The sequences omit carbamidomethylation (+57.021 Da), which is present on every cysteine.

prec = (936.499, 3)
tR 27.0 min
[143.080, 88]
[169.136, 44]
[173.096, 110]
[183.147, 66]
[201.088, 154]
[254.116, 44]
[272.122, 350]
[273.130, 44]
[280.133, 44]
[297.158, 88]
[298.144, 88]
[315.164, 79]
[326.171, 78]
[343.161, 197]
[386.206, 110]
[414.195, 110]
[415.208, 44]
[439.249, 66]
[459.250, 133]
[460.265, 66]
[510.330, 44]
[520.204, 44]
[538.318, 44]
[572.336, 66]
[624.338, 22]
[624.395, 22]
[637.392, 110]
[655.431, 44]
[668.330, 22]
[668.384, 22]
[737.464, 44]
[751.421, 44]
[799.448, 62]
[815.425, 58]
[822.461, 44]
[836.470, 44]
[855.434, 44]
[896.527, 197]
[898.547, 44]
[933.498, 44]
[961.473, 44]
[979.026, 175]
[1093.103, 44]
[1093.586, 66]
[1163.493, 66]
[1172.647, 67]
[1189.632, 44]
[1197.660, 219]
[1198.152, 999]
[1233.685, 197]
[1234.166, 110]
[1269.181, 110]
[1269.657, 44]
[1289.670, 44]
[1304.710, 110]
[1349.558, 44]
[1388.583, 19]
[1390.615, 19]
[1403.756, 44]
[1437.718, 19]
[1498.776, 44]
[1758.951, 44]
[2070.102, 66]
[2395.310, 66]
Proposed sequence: EAAAAPIDLVVQPESKYEPVQLPSQK - 90%
Modifications: none
Chemical formula: C126H203N31O41
Calculated monoisotopic mass: 2806.4753 Da
Explained intensity: 35%
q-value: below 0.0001
Precursor neutral mass: 2806.475 Da
Residues whose order the peaks leave open: E1-A2, P6-I7, D8-Q12, P13-E14, S15-E18, P19-Q21, P23-K26
Ion assignments: 459.250 y4; 572.336 y5; 896.527 y8; 1403.756 y12; 815.425 y14²⁺; 1197.660 y21²⁺; 201.088 b2; 272.122 b3; 343.161 b4; 414.195 b5; 624.338 b7; 254.116 b3-H2O; 933.498 b10-H2O; 315.164 a4; 386.206 a5; 326.171 PID internal; 637.392 PIDLVV internal

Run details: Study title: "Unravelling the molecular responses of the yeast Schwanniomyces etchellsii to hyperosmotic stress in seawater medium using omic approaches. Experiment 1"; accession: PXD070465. Sample conditions: organism: Schwanniomyces etchellsii; strain: CECT 11406; material: yeast cells. The enzyme used for digestion was trypsin. Mass spectrometer: TripleTOF 6600+.